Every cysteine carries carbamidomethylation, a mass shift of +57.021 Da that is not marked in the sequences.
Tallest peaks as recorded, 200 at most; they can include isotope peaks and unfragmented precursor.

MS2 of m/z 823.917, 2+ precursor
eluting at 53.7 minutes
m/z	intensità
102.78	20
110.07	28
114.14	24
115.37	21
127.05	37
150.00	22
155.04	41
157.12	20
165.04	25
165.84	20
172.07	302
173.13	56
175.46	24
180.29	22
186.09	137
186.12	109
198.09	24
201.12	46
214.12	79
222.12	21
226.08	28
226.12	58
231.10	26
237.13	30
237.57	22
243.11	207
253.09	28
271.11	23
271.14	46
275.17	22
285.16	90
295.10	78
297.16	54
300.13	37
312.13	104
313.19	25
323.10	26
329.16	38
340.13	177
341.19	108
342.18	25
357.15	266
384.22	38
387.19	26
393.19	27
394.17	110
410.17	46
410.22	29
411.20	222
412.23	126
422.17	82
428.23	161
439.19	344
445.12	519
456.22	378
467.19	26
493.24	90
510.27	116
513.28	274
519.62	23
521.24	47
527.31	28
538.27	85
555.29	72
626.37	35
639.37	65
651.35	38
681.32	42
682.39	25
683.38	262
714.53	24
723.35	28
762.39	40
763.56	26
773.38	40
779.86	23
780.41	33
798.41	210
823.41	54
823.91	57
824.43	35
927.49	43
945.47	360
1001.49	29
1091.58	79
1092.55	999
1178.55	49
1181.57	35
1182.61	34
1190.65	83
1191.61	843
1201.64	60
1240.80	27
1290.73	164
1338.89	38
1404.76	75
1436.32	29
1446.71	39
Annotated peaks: 155.04: b2-NH3, 172.07: b2, 186.09: int(NA), 186.12: int(NV-CO), 214.12: int(NV), 226.08: b3-NH3, 243.11: b3, 285.16: int(ANV), 300.13: int(NAN), 313.19: int(NVV), 329.16: a4, 340.13: b4-NH3, 341.19: y3, 357.15: b4, 384.22: int(ANVV), 412.23: y4, 428.23: a5, 439.19: b5-NH3, 456.22: b5, 467.19: int(FFDG), 513.28: y5, 538.27: b6-NH3, 555.29: b6, 626.37: y6, 683.38: y7, 798.41: y8, 823.91: precursor^2+, 945.47: y9, 1092.55: y10, 1191.61: y11
Likeliest peptide: GNANVVFFDGITAGEK(+8) - 99%
Chemical formula: C67[13C]6H111N17[15N]2O24
Monoisotopic mass: 1645.8191 Da
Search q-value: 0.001
Neutral mass: 1645.819 Da
Residues the ladder does not order: G1-N2, G14-K16

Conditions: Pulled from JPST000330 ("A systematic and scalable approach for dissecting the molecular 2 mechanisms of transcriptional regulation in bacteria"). The sample under study is from Escherichia coli. Digest: trypsin. Spectra from LTQ Orbitrap Elite, fragmentation method HCD.